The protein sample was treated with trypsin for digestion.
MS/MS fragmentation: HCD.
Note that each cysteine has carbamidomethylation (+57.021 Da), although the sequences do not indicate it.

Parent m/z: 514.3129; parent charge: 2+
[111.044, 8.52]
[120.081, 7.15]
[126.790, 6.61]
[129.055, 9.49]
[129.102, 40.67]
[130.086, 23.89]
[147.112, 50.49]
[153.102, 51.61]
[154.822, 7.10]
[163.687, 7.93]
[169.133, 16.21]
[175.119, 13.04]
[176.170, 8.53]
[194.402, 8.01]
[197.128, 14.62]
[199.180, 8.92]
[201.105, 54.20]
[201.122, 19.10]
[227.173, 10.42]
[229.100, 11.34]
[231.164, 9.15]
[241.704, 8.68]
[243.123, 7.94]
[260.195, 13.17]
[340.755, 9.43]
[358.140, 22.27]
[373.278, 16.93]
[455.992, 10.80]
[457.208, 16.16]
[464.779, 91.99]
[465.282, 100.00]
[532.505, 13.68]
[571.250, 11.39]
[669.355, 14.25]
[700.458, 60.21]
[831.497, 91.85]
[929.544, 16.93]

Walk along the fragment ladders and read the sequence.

Charge 2+ and m/z 514.3129 put the neutral mass of the precursor at 1026.611 Da.

Start at 19.018 (water plus a proton) and follow the y series from the C-terminus:
y1 147.112: +128.094 = K
y2 260.195: +113.083 = L/I
y3 373.278: +113.083 = L/I
y? 700.458: +327.180 = a stretch that the mass alone does not identify
y? 831.497: +131.039 = M
The last y ion falls 196.12 short of MH+, which corresponds to a mass that would fit P + V

Here is the b series, read from the N-terminus and starting from a proton (1.007):
b2 197.128: +196.121 = a mass that would fit P + V
b4 457.208: +260.080 = a mass that would fit E + M

Across the two ladders, b 457.208 to the complement of y 700.458: 129.04 = E
Across the two ladders, b 457.208 to the complement of y 373.278: 198.14 = a gap consistent with V + V

Partial sequence: <196.121>ME<198.14>LLK. L is written for L/I.

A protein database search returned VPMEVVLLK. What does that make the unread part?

VP accounts for the 196.121 gap (calc. 196.121).
VV accounts for the 198.14 gap (calc. 198.137).
Its calculated mass is 1026.615 Da, and the precursor gives 1026.611.

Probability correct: 99%
Fragment ions: 147.112 = y1; 260.195 = y2; 373.278 = y3; 700.458 = y6; 831.497 = y7; 464.779 = y8^2; 197.128 = b2; 457.208 = b4; 129.102 = y1-H2O; 130.086 = y1-NH3; 169.133 = a2; 199.180 = int(LL-CO); 201.105 = int(PM-CO); 227.173 = int(LL); 229.100 = int(PM); 358.140 = int(PME); 465.282 = y8^2+i